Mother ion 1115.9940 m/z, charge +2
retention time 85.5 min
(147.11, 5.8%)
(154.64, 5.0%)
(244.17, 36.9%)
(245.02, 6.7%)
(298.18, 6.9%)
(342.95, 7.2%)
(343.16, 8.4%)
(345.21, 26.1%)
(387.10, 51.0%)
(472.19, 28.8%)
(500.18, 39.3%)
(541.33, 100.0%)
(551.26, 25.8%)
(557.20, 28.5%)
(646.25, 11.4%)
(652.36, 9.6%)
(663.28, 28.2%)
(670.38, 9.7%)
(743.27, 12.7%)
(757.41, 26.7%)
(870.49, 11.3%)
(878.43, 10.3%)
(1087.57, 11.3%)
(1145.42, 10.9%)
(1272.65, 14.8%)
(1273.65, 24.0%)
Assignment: C(+57.02)EN(-17.03)LGGESEWSEISEPVTPK
Match probability: 0.75
Marked peaks:
y_1: 147.11
y_2: 244.17
internal PVT: 298.18
y_3: 345.21
b_3: 387.10
a_4: 472.19
b_4: 500.18
y_5: 541.33
b_5: 557.20
y_6-H2O: 652.36
y_6: 670.38
b_7: 743.27
y_7: 757.41
y_8: 870.49
b_10: 1145.42
y_11: 1272.65

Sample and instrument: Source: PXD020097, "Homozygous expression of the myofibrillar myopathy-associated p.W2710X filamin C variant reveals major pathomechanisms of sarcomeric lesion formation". organism=Mus musculus. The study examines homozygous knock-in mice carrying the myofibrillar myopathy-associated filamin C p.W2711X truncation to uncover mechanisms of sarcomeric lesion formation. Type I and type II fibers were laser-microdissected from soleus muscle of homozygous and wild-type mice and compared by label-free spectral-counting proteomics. Sample details: material: soleus muscle fiber sarcoplasm, laser-microdissected; extract: tryptic digest. The proteins were cleaved with trypsin. Run on Q Exactive.